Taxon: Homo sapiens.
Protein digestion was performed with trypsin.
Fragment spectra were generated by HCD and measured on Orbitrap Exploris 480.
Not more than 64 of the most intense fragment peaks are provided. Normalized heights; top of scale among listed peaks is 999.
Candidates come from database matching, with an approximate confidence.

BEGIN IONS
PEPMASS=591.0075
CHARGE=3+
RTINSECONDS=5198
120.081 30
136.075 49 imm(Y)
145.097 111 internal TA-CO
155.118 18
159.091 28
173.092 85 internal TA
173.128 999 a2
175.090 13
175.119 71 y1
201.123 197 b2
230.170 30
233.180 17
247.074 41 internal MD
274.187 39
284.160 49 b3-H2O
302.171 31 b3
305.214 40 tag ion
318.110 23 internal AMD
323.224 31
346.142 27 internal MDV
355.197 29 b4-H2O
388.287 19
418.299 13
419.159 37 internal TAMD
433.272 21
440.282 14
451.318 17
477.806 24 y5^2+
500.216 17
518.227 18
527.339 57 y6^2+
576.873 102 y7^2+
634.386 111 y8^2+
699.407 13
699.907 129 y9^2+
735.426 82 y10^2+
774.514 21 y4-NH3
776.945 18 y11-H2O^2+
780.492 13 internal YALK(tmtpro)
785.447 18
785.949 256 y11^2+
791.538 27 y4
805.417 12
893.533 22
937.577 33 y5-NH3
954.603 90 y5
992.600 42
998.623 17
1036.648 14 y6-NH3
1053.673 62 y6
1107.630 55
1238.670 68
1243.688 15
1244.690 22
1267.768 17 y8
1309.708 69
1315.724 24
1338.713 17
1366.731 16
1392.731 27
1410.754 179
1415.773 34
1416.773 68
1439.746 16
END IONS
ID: TVTAMDVVYALK(tmtpro)R - 0.99
Modifications: a TMTpro tag on K12
Molecular formula: C73[13C]7H136N18[15N]2O22S
From protein: Histone H4 (H4C1, P62805)
Organism: Homo sapiens